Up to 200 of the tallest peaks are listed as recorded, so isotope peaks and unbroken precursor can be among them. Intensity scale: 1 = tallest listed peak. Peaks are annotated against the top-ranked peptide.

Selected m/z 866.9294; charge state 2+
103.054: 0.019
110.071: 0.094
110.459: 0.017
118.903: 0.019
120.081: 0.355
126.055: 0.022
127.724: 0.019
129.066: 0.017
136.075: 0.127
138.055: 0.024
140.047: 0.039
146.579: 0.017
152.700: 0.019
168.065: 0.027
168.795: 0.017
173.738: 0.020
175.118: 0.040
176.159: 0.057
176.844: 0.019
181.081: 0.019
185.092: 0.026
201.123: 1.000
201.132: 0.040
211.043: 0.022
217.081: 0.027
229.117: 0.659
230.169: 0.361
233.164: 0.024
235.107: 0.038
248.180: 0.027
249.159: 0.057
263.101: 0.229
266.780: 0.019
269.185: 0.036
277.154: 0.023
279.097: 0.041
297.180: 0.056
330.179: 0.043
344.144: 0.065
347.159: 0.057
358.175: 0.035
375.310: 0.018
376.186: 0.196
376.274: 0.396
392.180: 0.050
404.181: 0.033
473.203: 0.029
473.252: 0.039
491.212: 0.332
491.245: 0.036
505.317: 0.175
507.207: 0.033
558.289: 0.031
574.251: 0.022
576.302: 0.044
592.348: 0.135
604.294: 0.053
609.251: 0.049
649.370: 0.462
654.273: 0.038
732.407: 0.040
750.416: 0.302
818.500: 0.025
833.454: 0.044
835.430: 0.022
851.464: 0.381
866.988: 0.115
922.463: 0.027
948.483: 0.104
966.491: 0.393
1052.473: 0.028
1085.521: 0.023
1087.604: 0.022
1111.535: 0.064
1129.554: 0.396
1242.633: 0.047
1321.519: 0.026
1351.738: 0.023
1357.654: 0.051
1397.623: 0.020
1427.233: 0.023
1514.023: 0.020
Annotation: 376.27 y1 | 505.32 y2 | 592.35 y3 | 649.37 y4 | 750.42 y5 | 851.46 y6 | 966.49 y7 | 1129.55 y8 | 1242.63 y9 | 1357.65 y10 | 229.12 b2 | 376.19 b3 | 491.21 b4 | 604.29 b5 | 732.41 y5-H2O | 833.45 y6-H2O | 948.48 y7-H2O | 1111.54 y8-H2O | 358.18 b3-H2O | 473.20 b4-H2O | 201.12 a2 | 576.30 a5 | 217.08 int(DT) | 235.11 int(FD-CO) | 249.16 int(LY-CO) | 263.10 int(FD) | 277.15 int(LY) | 279.10 int(YD) | 392.18 int(DLY) | 507.21 int(DLYD) | 120.08 imm(F) | 136.08 imm(Y) | 230.17 tag ion
Leading candidate: DIFDLYDTTGSEK(tmt) (confidence 0.99)
Molecular formula: C74[13C]4H118N15[15N]O28
Monoisotopic mass: 1731.8406 Da
Matched intensity: 81%
Bonds covered: 11 of 12
Protein: EF-hand domain-containing protein (NEMVEDRAFT_v1g106088, A7S688)
Residues: 11-23
Protein's organism: Nematostella vectensis

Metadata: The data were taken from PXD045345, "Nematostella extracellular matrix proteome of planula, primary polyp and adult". Sample origin: Nematostella vectensis. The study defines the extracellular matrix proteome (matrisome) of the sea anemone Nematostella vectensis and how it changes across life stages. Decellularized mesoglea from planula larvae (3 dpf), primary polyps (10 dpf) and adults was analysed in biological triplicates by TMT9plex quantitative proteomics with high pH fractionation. Conditions of this sample: material: decellularized mesoglea (extracellular matrix). Digestion: trypsin. MS/MS acquired on Q Exactive.